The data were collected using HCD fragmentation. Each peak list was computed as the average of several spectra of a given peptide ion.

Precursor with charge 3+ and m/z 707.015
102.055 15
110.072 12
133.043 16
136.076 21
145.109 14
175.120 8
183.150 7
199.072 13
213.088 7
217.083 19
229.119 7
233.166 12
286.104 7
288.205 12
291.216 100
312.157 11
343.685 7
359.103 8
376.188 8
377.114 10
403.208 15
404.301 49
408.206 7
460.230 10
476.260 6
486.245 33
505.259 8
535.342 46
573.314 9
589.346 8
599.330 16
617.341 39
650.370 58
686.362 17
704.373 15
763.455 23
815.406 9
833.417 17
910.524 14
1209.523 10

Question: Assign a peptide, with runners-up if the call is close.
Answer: (+144.10)-GSNTISEC(+57.02)SEFIDMLK(+144.10)
Conf.: 99%

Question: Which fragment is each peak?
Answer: {"y_1": 291.216, "y_4": 650.370, "y_2": 404.301, "y_3": 535.342, "b_5": 617.341, "b_4-H2O": 486.245, "y_5": 763.455, "int. SE": 217.083, "b_6-H2O": 686.362, "b_7": 833.417, "b_5-H2O": 599.330, "Imm-C(cam)": 133.043, "Imm-E": 102.055, "b_3": 403.208, "b_6": 704.373, "y_6": 910.524, "tag ion": 145.109, "int. SE-H2O": 199.072, "int. SEC(+57.02)": 377.114, "b_10": 1209.523, "b_7-H2O": 815.406, "int. SEC(+57.02)-H2O": 359.103, "int. FID": 376.188, "a_5": 589.346, "int. ID": 229.119}

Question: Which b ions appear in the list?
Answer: b3, b5, b6, b7 and b10.